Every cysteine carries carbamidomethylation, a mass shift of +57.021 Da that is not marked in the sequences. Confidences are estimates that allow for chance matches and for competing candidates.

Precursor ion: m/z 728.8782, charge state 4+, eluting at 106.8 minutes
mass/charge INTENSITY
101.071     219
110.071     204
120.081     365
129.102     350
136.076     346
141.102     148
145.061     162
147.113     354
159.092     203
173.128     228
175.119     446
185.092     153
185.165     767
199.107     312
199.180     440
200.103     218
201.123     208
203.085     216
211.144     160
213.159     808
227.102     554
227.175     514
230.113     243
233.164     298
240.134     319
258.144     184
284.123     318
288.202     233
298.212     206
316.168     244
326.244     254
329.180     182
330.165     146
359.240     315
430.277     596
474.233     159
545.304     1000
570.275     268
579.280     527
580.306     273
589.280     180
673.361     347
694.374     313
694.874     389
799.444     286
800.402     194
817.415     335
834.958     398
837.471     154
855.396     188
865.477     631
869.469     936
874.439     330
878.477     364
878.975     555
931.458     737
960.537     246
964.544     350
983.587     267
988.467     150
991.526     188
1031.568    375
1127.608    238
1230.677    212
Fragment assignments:
| m/z | ion |
|---|---|
| 175.119 | y1 |
| 288.202 | y2 |
| 359.240 | y3 |
| 430.277 | y4 |
| 545.304 | y5 |
| 673.361 | y6 |
| 817.415 | y8 |
| 874.439 | y9 |
| 931.458 | y10 |
| 579.280 | y12 2+ |
| 213.159 | b2 |
| 326.244 | b3 |
| 694.374 | b12 2+ |
| 799.444 | b14 2+ |
| 834.958 | b15 2+ |
| 878.477 | b16 2+ |
| 991.526 | b18 2+ |
| 570.275 | y12-H2O 2+ |
| 869.469 | b16-H2O 2+ |
| 185.165 | a2 |
| 145.061 | int(GS) |
| 185.092 | int(SP) |
| 199.107 | int(PE-CO) |
| 199.180 | int(LI-CO) |
| 211.144 | int(PL) |
| 227.102 | int(PE) |
| 227.175 | int(LI) |
| 284.123 | int(PEG) |
| 101.071 | Imm-Q |
| 110.071 | Imm-H |
| 694.874 | b12 2+ iso1 |
| 878.975 | b16 2+ iso1 |
Candidate peptides:
- VLILEHM(+15.99)IGIHDPLASPEGGSGQDAALR: 99%
Modifications: oxidation on M7
Theoretical neutral mass: 2911.4862 Da
Precursor mass error: -0.9 ppm
Source protein: Collagen alpha-1(XXVI) chain (COL26A1, Q96A83)
Protein positions: 378-405
Measured neutral mass: 2911.484 Da
Order not fixed by the main ion series: V1-L2, L4-D12, P13-L14, P17-E18, S21-G22

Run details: Organism: Homo sapiens. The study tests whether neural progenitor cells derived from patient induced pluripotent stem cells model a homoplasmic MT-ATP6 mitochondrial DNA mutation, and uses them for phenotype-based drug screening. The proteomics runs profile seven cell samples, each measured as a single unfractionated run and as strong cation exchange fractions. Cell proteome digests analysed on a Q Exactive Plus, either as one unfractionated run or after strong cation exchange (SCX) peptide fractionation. Experimental condition: method: strong cation exchange fractionation; extract: strong cation exchange peptide fraction; fraction: SCX fraction X. Proteins were cut into peptides with trypsin. How were the ions fragmented? By HCD.